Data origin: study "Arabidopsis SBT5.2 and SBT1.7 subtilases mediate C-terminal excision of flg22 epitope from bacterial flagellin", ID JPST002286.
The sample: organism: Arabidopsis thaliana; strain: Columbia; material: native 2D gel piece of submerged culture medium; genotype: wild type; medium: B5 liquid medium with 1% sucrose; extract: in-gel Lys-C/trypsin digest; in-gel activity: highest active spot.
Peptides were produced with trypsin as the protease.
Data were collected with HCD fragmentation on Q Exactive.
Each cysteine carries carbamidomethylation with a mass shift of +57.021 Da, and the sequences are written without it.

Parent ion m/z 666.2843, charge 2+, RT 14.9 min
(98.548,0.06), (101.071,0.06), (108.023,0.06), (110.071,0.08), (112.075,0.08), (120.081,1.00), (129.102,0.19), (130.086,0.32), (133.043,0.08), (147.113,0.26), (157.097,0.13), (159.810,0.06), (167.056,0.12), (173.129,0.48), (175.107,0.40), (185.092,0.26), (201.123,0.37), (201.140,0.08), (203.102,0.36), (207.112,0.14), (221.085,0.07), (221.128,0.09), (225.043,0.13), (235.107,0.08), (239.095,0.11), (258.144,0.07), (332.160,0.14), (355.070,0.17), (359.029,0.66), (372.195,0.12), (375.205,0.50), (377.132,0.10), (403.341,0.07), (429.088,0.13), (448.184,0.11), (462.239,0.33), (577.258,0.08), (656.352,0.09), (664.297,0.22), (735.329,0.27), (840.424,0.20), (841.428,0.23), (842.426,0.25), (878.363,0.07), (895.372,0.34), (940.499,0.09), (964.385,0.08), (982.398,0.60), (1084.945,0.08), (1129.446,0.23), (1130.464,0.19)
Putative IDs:
* TTFSCASDSPMK | high, 99%
Chemical formula: C54H86N14O21S2
Theoretical neutral mass: 1330.5533 Da
Error: +0.5 ppm
Intensity explained: 57%
Backbone bonds with an ion: 9 of 11
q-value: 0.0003
Interpreted peaks:
mz,ion
120.081,imm(F)
129.102,y1-H2O
130.086,y1-NH3
133.043,imm(C(cam))
147.113,y1
175.107,a2
185.092,b2-H2O
203.102,b2
207.112,int(FS-CO)
235.107,int(FS)
332.160,b3-H2O
375.205,y3
448.184,y8²⁺
462.239,y4
577.258,y5
664.297,y6
735.329,y7
895.372,y8
964.385,y9-H2O
982.398,y9
1129.446,y10